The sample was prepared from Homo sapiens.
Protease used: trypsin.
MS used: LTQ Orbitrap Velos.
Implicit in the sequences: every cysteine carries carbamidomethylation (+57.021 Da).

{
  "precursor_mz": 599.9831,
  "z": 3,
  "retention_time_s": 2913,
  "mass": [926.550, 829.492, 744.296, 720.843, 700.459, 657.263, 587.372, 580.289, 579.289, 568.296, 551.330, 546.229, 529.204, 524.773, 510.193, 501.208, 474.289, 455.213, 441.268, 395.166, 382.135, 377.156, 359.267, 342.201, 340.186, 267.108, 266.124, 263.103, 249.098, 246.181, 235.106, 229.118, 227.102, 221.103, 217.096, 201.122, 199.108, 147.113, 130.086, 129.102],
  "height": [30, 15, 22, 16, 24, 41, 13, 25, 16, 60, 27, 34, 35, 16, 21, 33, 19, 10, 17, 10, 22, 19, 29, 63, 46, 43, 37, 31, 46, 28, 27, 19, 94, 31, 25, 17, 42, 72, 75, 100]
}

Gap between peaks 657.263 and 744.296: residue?
The gap amounts to 87.033; the matching residue is serine (S) at residue mass 87.032.

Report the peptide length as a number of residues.
Number of residues: 15.

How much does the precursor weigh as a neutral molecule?
Subtract 1.00728 from the m/z and multiply the result by 3: 1796.927 Da.

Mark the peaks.
129.102 y1-H2O+, 130.086 y1-NH3+, 147.113 y1+, 342.201 ILN[+0.9840] internal, 568.296 PEILN[+0.9840] internal, 340.186 PEI internal, 657.263 b5+, 529.204 b4+, 501.208 a4+, 263.103 b2+, 926.550 y8+, 359.267 y3+, 246.181 y2+, 235.106 a2+, 700.459 y6+, 744.296 b6+, 382.135 DEH internal, 510.193 DEHQ internal, 474.289 y4+, 377.156 EHQ-H2O internal, 441.268 LN[+0.9840]LV internal, 829.492 y7+, 587.372 y5+, 395.166 EHQ internal

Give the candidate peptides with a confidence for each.
FDEHQSKPEILN[+0.9840]LVK - confident, 99%

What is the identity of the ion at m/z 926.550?
The ion observed at m/z 926.550 is y8+. It represents the last 8 residues (PEILNLVK), charge 1+.

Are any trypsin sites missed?
No missed cleavages.

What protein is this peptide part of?
Collagen alpha-3(VI) chain (COL6A3, P12111), residues 890 to 904.